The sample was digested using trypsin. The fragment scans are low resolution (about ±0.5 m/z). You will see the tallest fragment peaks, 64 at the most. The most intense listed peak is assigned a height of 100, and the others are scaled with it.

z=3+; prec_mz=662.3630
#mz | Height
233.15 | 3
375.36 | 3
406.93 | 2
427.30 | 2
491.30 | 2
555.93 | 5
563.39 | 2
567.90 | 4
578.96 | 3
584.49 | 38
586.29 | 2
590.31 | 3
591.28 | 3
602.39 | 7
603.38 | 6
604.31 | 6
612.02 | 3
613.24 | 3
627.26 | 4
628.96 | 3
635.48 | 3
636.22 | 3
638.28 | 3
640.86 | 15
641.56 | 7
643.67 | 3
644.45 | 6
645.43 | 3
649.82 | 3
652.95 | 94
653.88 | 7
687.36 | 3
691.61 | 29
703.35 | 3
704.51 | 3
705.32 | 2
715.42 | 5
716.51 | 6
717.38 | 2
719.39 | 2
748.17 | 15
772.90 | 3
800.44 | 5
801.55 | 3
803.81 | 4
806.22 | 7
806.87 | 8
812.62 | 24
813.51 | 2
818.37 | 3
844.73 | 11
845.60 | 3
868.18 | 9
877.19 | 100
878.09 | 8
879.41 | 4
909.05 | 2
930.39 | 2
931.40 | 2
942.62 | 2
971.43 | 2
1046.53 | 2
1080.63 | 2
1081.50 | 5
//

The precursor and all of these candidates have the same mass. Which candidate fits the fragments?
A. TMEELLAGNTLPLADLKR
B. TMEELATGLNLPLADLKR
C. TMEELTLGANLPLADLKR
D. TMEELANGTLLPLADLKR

C, peptide TMEELTLGANLPLADLKR.

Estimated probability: 99%
Labelled peaks: 877.19 (y_16++); 584.49 (y_11++); 691.61 (y_13++); 812.62 (y_7 or y_15++); 640.86 (y_12++); 748.17 (y_14++); 868.18 (y_16-H2O++); 602.39 (y_5); 604.31 (b_5); 800.44 (b_7-H2O); 715.42 (y_6); 555.93 (y_10++); 818.37 (b_7); 801.55 (b_7-H2O isotope); 687.36 (b_6-H2O); 233.15 (b_2); 586.29 (b_5-H2O); 491.30 (b_4)